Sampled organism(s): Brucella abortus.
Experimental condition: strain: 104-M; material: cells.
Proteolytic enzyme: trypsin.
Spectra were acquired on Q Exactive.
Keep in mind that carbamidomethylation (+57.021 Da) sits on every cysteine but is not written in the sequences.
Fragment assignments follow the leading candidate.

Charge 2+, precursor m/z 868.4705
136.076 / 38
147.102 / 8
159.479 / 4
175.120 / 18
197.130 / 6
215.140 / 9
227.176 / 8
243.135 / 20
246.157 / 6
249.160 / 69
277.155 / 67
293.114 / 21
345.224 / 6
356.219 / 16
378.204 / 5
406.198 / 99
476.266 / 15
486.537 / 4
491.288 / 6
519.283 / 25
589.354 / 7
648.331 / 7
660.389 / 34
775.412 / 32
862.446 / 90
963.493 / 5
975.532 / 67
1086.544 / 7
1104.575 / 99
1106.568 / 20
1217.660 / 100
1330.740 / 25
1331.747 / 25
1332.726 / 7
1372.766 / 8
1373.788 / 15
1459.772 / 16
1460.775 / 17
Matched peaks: 175.120 y1 +R; 246.157 y2 +A; 345.224 y3 +V; 476.266 y4 +M; 589.354 y5 +L; 660.389 y6 +A; 775.412 y7 +D; 862.446 y8 +S; 975.532 y9 +L; 1104.575 y10 +E; 1217.660 y11 +I; 1330.740 y12 +I; 277.155 b2 +LY; 406.198 b3 +E; 519.283 b4 +I; 249.160 a2; 378.204 a3; 491.288 a4; 215.140 EI-CO internal; 227.176 II internal; 243.135 EI internal; 293.114 YE internal; 356.219 EII internal; 136.076 Y immonium; 1331.747 y12 M+1
Putative peptide: LYEIIELSDALMVAR - 0.99
PTMs: none
Mass error: +2.2 ppm
Matched intensity: 88%
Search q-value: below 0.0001
Protein's organism: Brucella abortus
Neutral mass: 1734.926 Da
Order not fixed by the main ion series: L1-Y2